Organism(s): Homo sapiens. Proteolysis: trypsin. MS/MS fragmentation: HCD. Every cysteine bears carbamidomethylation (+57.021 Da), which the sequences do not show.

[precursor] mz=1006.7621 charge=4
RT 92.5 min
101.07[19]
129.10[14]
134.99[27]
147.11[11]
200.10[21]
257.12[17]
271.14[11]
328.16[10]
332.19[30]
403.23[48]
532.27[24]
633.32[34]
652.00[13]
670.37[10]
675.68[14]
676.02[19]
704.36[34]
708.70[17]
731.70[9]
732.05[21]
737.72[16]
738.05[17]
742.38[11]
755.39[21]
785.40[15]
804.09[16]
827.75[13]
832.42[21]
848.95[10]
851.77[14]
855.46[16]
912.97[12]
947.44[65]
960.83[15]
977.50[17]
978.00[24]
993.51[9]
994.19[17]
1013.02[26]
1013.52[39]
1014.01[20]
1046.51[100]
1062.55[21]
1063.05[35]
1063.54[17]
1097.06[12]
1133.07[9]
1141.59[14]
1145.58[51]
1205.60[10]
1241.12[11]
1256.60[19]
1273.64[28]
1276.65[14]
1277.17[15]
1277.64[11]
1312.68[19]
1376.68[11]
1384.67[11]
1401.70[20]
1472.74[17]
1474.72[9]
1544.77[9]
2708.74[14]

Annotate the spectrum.
147.11  y1
332.19  y3
403.23  y4
532.27  y5
633.32  y6
704.36  y7
832.42  y8
947.44  y9
1046.51  y10
1145.58  y11
1273.64  y12
1401.70  y13
1472.74  y14
742.38  b7
855.46  b8
848.95  b16 2+
912.97  b17 2+
977.50  b18 2+
652.00  b18 3+
1013.02  b19 2+
675.68  b19 3+
1062.55  b20 2+
708.70  b20 3+
737.72  b21 3+
1141.59  b22 2+
1205.60  b24 2+
804.09  b24 3+
1241.12  b25 2+
827.75  b25 3+
1276.65  b26 2+
993.51  b30 3+
129.10  y1-H2O
1256.60  y12-NH3
1384.67  y13-NH3
1097.06  b21-H2O 2+
1133.07  b22-NH3 2+
200.10  internal AQ
257.12  internal QQ
271.14  internal AAQ
328.16  internal AQQ
101.07  imm. Q
676.02  b19 3+ 13C
978.00  b18 2+ 13C
1013.52  b19 2+ 13C
1063.05  b20 2+ 13C

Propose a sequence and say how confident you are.
* [+42.0106]-ASKGLQDLKQQVEGTAQEAVSAAGAAAQQVVDQATEAGQK 99%

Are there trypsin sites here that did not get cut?
Missed cleavage count: 2; located after K3 and K9.

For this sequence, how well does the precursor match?
Error in ppm: +1.2 (calculated m/z 1006.7609).

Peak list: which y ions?
y1, y3, y4, y5, y6, y7, y8, y9, y10, y11, y12, y13 and y14.

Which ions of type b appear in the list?
b7, b8, b16, b17, b18, b19, b20, b21, b22, b24, b25, b26 and b30.